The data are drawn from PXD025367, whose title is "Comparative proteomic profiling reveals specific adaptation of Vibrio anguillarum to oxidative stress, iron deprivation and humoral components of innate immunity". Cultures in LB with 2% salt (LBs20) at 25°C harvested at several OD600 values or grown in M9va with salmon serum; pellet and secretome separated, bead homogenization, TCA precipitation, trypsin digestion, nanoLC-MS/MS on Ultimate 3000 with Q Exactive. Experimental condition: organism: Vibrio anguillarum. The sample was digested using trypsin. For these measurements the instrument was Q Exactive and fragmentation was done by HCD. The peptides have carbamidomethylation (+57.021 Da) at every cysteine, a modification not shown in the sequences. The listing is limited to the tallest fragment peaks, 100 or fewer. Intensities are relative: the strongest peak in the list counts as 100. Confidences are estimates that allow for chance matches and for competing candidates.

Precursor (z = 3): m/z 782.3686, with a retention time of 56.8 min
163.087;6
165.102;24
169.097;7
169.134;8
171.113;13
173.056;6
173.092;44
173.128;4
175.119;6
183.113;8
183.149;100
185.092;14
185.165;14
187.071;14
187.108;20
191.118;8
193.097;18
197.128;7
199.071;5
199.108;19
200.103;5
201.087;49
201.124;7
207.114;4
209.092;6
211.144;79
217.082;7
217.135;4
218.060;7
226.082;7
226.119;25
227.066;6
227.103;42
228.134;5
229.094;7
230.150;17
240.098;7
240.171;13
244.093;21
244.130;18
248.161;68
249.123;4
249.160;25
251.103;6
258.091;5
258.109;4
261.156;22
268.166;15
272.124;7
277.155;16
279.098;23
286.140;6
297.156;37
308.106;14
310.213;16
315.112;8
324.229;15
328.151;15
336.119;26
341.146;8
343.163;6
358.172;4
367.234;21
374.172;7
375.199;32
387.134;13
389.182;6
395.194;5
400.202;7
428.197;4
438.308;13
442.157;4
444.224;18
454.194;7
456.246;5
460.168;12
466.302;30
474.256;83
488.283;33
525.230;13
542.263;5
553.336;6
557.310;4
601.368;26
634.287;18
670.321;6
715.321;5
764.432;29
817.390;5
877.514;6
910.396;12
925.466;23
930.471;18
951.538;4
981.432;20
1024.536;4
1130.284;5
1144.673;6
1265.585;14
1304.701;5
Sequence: FPQ[Deamidated]PAQFIYDGVAEFCPETK - 90%
Modifications: deamidation on Q3 | Elemental formula: C109H153N23O33S | Theoretical neutral mass: 2344.0722 Da | Error: +5.0 ppm | Intensity explained: 19% | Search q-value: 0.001 | Measured neutral mass: 2344.084 Da | Residues the ladder does not order: F1-Q3, P4-A5, Y9-G11, E14-F15, P17-E18, T19-K20
Peak assignments: 248.161 y2, 474.256 y4, 634.287 y5, 910.396 y7, 981.432 y8, 374.172 b3, 542.263 b5, 670.321 b6, 817.390 b7, 930.471 b8, 1265.585 b11, 230.150 y2-H2O, 456.246 y4-H2O, 454.194 b4-NH3, 525.230 b5-NH3, 217.135 a2